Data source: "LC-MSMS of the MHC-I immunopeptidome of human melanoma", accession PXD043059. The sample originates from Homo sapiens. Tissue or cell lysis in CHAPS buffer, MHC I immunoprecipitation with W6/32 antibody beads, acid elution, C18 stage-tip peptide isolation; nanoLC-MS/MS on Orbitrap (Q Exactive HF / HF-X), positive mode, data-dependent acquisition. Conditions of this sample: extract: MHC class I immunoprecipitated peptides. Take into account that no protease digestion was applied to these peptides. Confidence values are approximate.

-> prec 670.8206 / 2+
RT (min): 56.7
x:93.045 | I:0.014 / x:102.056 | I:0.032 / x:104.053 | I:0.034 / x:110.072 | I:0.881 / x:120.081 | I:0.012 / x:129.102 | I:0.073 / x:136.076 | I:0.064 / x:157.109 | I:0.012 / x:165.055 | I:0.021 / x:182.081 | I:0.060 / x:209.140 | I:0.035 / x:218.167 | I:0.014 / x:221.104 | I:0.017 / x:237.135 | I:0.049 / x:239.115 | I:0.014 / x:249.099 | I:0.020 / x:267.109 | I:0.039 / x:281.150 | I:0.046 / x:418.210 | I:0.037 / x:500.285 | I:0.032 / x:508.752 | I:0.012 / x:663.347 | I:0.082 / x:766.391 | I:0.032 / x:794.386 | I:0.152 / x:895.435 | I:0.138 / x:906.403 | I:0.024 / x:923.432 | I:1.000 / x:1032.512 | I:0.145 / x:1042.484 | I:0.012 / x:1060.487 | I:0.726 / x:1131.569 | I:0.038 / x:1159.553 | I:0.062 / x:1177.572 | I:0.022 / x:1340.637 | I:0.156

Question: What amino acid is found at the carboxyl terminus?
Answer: Tyrosine [Y].

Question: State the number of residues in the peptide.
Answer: 10 amino acid residues.

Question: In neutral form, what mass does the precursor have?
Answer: 1339.627 Da, which is the difference m/z − 1.00728 multiplied by 2.

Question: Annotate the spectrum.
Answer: y1 +Y 182.081, y2 +V 281.150, y3 +H 418.210, b4 500.285, b5 +Y 663.347, b6 +M 794.386, b7 +E 923.432, b8 +H 1060.487, b9 +V 1159.553, b7-NH3 906.403, b8-H2O 1042.484, a6 766.391, a7 895.435, a9 1131.569, precursor 1340.637, int(HV-CO) 209.140, int(HV) 237.135, int(EH-CO) 239.115, int(EH-H2O) 249.099, int(EH) 267.109, immonium E 102.056, immonium M 104.053, immonium H 110.072, immonium Y 136.076

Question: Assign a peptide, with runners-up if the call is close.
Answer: RITEYMEHVY
Confidence: 99%

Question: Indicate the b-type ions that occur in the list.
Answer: b4, b5, b6, b7, b8 and b9.